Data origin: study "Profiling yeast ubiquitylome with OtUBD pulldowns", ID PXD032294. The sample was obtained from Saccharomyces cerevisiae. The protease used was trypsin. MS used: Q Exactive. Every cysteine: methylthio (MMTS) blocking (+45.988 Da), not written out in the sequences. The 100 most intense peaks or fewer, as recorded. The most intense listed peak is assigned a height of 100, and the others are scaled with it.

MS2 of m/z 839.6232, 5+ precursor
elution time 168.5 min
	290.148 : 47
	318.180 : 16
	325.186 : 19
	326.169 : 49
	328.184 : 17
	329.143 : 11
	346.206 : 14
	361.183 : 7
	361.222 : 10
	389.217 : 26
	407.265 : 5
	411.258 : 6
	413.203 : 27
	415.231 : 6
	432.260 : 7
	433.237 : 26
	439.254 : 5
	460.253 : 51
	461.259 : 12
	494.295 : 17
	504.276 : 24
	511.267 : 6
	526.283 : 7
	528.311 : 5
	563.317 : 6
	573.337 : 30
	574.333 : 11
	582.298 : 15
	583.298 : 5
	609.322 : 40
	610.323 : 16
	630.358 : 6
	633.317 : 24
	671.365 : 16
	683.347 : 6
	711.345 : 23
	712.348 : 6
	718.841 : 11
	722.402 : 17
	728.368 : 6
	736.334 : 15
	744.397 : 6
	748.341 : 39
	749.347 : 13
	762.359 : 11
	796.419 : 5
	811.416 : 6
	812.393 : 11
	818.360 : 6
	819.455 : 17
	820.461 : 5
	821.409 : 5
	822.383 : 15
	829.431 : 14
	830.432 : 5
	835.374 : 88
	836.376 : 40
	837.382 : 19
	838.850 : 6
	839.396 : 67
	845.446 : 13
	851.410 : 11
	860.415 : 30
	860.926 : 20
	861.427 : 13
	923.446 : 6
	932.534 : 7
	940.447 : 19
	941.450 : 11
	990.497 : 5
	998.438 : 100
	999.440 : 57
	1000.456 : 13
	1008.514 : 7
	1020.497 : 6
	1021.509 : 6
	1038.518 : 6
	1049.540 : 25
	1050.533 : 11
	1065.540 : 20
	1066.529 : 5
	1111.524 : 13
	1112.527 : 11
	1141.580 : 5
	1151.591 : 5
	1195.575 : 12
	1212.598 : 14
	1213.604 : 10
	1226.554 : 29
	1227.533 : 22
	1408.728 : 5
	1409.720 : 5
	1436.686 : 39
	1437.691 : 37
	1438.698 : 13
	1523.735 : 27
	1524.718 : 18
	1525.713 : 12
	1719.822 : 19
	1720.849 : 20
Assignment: AAFVAIGNTYGFLTPNLWAEQPLPVSPLDIYSDEASAQK
Assignment confidence: almost certain
Mods: none; Theoretical neutral mass: 4193.0997 Da; Intensity explained: 71%; Backbone bonds with an ion: 22 of 38; Source protein: Small ribosomal subunit protein uS5 (RPS2, P25443); Residues: 213-251; Taxon: Saccharomyces cerevisiae; Residues the ladder does not order: A1-F3, L13-L23, P24-V25, P27-L28, A37-K39
Matched peaks: b3 = 290.148, int(AFV) = 318.180, int(PNL) = 325.186, int(PLD) = 326.169, int(AEQ) = 329.143, y3 = 346.206, a4 = 361.222, b4 = 389.217, int(PLPV) = 407.265, int(SPLD) = 413.203, y4-18 = 415.231, a5 = 432.260, y4 = 433.237, int(PLDI) = 439.254, b5 = 460.253, b5 M+1 = 461.259, int(PLPVS) = 494.295, y5 = 504.276, int(PNLW) = 511.267, b6 = 573.337, int(PNLWA) = 582.298, int(PNLWA) M+1 = 583.298, int(PVSPLD) = 609.322, int(PVSPLD) M+1 = 610.323, b7 = 630.358, y6 = 633.317, int(PNLWAE) = 711.345, int(PNLWAE) M+1 = 712.348, y13^2 = 718.841, b8 = 744.397, y7 = 748.341, y7 M+1 = 749.347, y14^2 = 762.359, y8-17 = 818.360, y8 = 835.374, y8 M+1 = 836.376, y8 M+2 = 837.382, b9 = 845.446, y16-18^2 = 851.410, y16^2 = 860.415, b10-18 = 990.497, y9 = 998.438, y9 M+1 = 999.440, b10 = 1008.514, b11 = 1065.540, y10 = 1111.524, y10 M+1 = 1112.527, b12-17 = 1195.575, b12 = 1212.598, b12 M+1 = 1213.604, y11 = 1226.554, b14-18 = 1408.728, b14-18 M+1 = 1409.720, y13 = 1436.686, y13 M+1 = 1437.691, y13 M+2 = 1438.698, y14 = 1523.735, y16 = 1719.822